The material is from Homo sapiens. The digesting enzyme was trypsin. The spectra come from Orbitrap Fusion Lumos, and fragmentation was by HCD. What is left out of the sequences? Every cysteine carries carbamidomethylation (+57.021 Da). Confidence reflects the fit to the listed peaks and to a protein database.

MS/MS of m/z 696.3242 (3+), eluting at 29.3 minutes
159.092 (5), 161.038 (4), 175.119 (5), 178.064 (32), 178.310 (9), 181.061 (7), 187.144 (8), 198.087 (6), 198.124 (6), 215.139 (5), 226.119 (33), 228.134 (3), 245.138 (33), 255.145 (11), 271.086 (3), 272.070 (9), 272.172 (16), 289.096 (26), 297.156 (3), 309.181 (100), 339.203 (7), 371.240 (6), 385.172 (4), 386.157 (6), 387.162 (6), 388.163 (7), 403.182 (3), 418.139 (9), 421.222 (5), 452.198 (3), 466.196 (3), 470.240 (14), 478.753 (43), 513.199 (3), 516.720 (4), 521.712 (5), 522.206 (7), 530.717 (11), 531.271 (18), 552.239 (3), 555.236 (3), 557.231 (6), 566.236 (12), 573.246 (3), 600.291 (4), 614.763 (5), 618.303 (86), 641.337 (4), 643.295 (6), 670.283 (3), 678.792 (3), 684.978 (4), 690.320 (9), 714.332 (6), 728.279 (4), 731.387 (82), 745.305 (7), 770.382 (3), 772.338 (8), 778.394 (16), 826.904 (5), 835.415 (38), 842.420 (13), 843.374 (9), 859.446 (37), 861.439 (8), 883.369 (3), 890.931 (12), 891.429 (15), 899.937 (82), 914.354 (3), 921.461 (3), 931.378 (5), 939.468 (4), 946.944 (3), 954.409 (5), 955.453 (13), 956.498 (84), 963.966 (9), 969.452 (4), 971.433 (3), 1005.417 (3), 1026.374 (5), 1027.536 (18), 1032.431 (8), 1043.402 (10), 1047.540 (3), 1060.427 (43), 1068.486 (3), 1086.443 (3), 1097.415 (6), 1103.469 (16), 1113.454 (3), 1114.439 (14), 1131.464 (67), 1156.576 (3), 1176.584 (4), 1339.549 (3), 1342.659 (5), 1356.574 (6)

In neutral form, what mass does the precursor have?
2085.951 Da, calculated as (m/z − 1.00728) × 3.

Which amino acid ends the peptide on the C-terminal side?
Arginine, R.

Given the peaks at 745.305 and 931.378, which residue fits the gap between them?
Gap of 186.073 observed, consistent with residue mass 186.079 for tryptophan (W).

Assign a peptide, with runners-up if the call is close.
CQENGRWEAPQISCVPR [99%]

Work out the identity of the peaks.
W immonium = 159.092, y1+ = 175.119, int(PQ-CO) = 198.124, int(PQ) = 226.119, y2-NH3+ = 255.145, b2-H2O+ = 271.086, b2-NH3+ = 272.070, y2+ = 272.172, b2+ = 289.096, int(APQ) = 297.156, int(PQI) = 339.203, y3+ = 371.240, b3+ = 418.139, y7-H2O++ = 421.222, b7++ = 466.196, y8-NH3++ = 470.240, y8++ = 478.753, b8-H2O++ = 521.712, b8-NH3++ = 522.206, b8++ = 530.717, y4+ = 531.271, b9-H2O++ = 557.231, b9++ = 566.236, y5-H2O+ = 600.291, b10++ = 614.763, y5+ = 618.303, b11-NH3++ = 670.283, b11++ = 678.792, p-H2O+++ = 690.320, b6-NH3+ = 728.279, y6+ = 731.387, b6+ = 745.305, y13++ = 778.394, y14-NH3++ = 826.904, y14++ = 835.415, y7-NH3+ = 842.420, y7+ = 859.446, y15-H2O++ = 890.931, y15-NH3++ = 891.429, y15++ = 899.937, b7-NH3+ = 914.354, b7+ = 931.378, y8-NH3+ = 939.468, y16-NH3++ = 955.453, y8+ = 956.498, y16++ = 963.966, y9+ = 1027.536, a8+ = 1032.431, b8-NH3+ = 1043.402, b8+ = 1060.427, a9+ = 1103.469, b9-H2O+ = 1113.454, b9-NH3+ = 1114.439, b9+ = 1131.464, y10+ = 1156.576, b11-NH3+ = 1339.549, y11+ = 1342.659, b11+ = 1356.574

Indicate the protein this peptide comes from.
Brevican core protein (BCAN, Q96GW7), residues 858 to 874.

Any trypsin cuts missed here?
Yes, 1; the enzyme did not cut after R6.